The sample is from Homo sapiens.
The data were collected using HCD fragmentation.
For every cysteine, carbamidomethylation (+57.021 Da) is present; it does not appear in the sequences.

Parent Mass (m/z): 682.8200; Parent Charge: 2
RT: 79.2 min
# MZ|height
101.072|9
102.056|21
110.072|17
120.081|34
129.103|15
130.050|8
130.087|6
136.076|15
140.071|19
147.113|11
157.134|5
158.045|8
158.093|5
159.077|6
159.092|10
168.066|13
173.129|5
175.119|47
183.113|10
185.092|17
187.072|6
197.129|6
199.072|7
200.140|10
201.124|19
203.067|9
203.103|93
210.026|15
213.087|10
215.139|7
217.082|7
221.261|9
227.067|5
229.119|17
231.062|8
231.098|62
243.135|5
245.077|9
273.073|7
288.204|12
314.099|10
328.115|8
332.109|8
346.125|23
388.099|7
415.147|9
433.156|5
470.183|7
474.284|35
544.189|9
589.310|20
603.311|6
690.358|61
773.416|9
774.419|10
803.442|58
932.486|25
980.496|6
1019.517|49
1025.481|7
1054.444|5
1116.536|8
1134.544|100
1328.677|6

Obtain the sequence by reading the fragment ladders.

Neutral mass 1363.625 Da (precursor m/z 682.8200, 2+).

y ladder, read from the C-terminal end, beginning with water plus a proton (19.018):
y1 175.119: +156.101 = R
y2 288.204: +113.085 = L/I
y3 474.284: +186.080 = W
y4 589.310: +115.026 = D
y5 690.358: +101.048 = T
y6 803.442: +113.084 = L/I
y7 932.486: +129.044 = E
y8 1019.517: +87.031 = S
y9 1134.544: +115.027 = D
Intact peptide (MH+) less the final y ion: 230.09 = tentatively E + T, order unknown

b ladder from the N-terminus, baseline proton = 1.007:
b2 231.098: +230.091 = tentatively E + T, or M + V, order unknown
b3 346.125: +115.027 = D
b4 433.156: +87.031 = S

Reading, N- to C-terminus: (230.091 Da)DSELTDWLR (unresolved stretches are given as masses). L is written for L/I.

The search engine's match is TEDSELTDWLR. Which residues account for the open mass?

230.091 Da is TE, whose residues add up to 230.090.
The whole peptide comes to 1363.626 Da, against 1363.625 measured.

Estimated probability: 99%
Peaks accounted for: [(102.056, "immonium E"), (158.093, "y1-NH3+"), (159.092, "immonium W"), (175.119, "y1+"), (197.129, "LT-H2O internal"), (199.072, "SE-H2O internal"), (203.067, "DS internal"), (203.103, "a2+"), (213.087, "b2-H2O+"), (215.139, "LT internal"), (217.082, "SE internal"), (227.067, "ED-H2O internal"), (231.098, "b2+"), (243.135, "EL internal"), (245.077, "ED internal"), (288.204, "y2+"), (314.099, "EDS-H2O internal"), (328.115, "b3-H2O+"), (332.109, "EDS internal"), (346.125, "b3+"), (415.147, "b4-H2O+"), (433.156, "b4+"), (474.284, "y3+"), (544.189, "b5-H2O+"), (589.310, "y4+"), (690.358, "y5+"), (803.442, "y6+"), (932.486, "y7+"), (1019.517, "y8+"), (1116.536, "y9-H2O+"), (1134.544, "y9+")]